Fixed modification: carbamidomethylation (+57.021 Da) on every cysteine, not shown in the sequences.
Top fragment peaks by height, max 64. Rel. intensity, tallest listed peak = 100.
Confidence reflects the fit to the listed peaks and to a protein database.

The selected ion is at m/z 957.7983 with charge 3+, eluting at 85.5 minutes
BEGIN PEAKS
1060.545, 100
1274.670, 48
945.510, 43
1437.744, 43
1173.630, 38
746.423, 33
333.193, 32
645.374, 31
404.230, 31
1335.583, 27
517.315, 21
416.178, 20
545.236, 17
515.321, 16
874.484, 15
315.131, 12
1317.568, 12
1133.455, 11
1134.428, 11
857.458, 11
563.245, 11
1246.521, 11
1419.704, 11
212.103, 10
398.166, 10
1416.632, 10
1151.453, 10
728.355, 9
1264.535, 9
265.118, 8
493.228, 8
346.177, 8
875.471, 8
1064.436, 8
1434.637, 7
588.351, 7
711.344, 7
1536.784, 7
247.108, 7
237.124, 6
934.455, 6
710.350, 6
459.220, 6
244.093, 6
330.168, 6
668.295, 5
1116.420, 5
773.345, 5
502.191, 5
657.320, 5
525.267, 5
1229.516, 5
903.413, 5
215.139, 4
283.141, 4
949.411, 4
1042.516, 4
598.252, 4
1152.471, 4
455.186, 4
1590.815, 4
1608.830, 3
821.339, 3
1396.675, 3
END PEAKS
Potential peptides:
1) ADQTFGSNQDSIAVYTIDAQTGALAWK (confident)
Modifications: none
Formula: C126H191N33O44
Precursor error: +0.3 ppm
Matched intensity: 84%
Cleavages seen: 21 of 26
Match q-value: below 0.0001
Taxon: Sordaria macrospora
Measured neutral mass: 2870.373 Da
Fragment annotation:
  1060.545 y10
  1274.670 y12
  945.510 y9
  1437.744 y13
  1173.630 y11
  746.423 y7
  333.193 y2
  645.374 y6
  404.230 y3
  1335.583 b13
  517.315 y4
  416.178 b4
  545.236 b5-H2O
  874.484 y8
  315.131 b3
  1317.568 b13-H2O
  1133.455 b11-H2O
  1134.428 b11-NH3
  857.458 y8-NH3
  563.245 b5
  1246.521 b12-H2O
  1419.704 y13-H2O
  398.166 b4-H2O
  1416.632 b14-H2O
  1151.453 b11
  1264.535 b12
  265.118 int YT
  493.228 int YTID
  1064.436 b10
  1434.637 b14
  588.351 y5
  1536.784 y14
  247.108 int YT-H2O
  237.124 int YT-CO
  244.093 int DQ
  330.168 int TID
  215.139 int TI
  949.411 b9
  1042.516 y10-H2O
  1590.815 y15-NH3
  821.339 b8

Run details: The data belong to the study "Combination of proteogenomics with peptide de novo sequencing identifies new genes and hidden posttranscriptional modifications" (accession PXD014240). Source species: Sordaria macrospora. Conditions of this sample: strain: R19027 (wild type); genotype: wild type; genome: PRJNA391581; material: mycelium; time: 7 days; medium: BMM liquid medium; method: trypsin digestion, pH 8. Enzymatic digestion was performed using trypsin.